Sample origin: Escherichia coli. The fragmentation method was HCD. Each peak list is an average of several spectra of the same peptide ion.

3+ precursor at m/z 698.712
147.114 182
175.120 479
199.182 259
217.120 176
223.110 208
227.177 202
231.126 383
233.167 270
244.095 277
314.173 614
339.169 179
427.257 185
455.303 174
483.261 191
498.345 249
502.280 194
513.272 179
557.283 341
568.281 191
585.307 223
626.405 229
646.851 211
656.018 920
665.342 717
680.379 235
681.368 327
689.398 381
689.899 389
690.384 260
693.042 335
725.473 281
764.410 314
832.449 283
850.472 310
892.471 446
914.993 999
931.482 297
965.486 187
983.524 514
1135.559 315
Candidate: KHEVSRLDVVNFISHGTR
Confidence in the match: 0.90
Modifications: none | Formula: C91H148N30O27 | Calculated monoisotopic mass: 2093.1130 Da | Backbone bonds with an ion: 6 of 17 | Taxon: Escherichia coli
Matched peaks:
y1: 175.12
internal DVV: 314.17
internal LDVV: 427.26
b8^2+: 483.26
y5: 557.28
y17^3+: 656.02
p-NH3^3+: 693.04
y16^2+: 914.99
y8: 931.48
y17^2+: 983.52